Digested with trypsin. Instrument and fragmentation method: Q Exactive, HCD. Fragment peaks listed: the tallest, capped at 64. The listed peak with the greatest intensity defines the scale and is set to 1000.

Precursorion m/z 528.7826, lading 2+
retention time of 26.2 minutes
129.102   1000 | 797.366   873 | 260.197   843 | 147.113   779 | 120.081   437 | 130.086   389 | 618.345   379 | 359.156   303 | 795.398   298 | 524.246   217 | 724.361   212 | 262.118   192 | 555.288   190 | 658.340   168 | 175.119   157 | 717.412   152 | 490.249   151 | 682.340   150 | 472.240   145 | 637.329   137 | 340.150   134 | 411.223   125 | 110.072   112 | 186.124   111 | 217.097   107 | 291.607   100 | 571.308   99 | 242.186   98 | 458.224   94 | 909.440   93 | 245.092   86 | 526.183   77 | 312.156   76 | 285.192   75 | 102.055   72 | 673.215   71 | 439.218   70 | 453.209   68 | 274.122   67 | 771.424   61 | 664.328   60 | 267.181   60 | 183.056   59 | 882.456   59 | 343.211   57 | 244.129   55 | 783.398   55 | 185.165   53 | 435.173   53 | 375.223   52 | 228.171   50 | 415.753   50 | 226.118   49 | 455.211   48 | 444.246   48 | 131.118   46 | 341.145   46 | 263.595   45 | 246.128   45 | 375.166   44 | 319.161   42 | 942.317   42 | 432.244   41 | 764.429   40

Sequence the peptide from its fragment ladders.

The precursor m/z of 528.7826 at charge 2+ translates to a neutral mass of 1055.551 Da.

y series, C-terminal end first, starting from the mass of water plus a proton (19.018):
y1 147.113: +128.095 = K
y2 260.197: +113.084 = L/I
y3 375.223: +115.026 = D
y4 490.249: +115.026 = D
y5 618.345: +128.096 = K
y6 717.412: +99.067 = V
Taking the last y ion from MH+ leaves 339.15 = unidentified residues

Series: b; read from: N-terminus; start: a proton (1.007):
b 340.150: +339.143 = unidentified residues
b 439.218: +99.068 = V
b 682.340: +243.122 = tentatively D + K, or R + S, order unknown
b 797.366: +115.026 = D
Gap between the last b ion and the whole peptide (MH+, less water): 241.18 = tentatively K + L/I, order unknown

The steps fix (339.143 Da)VKDDLK, where a mass stands for residues that they leave open. L is written for L/I.

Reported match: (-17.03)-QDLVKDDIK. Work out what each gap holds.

339.143 = (-17.03)-QDL (calculated 339.143)
Whole peptide: calculated 1055.550 Da, measured 1055.551.

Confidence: very strong
Assignments:
ion	m/z
y(1)-H2O+	129.102
y(1)-NH3+	130.086
y(1)+	147.113
internal-VK	228.171
y(2)-H2O+	242.186
internal-KD	244.129
y(2)+	260.197
a(3)+	312.156
b(3)+	340.150
internal-KDD	359.156
y(3)+	375.223
a(4)+	411.223
y(7)++	415.753
b(4)+	439.218
internal-VKDD	458.224
y(4)-H2O+	472.240
y(4)+	490.249
y(5)+	618.345
b(6)-H2O+	664.328
b(6)+	682.340
y(6)+	717.412
b(7)+	797.366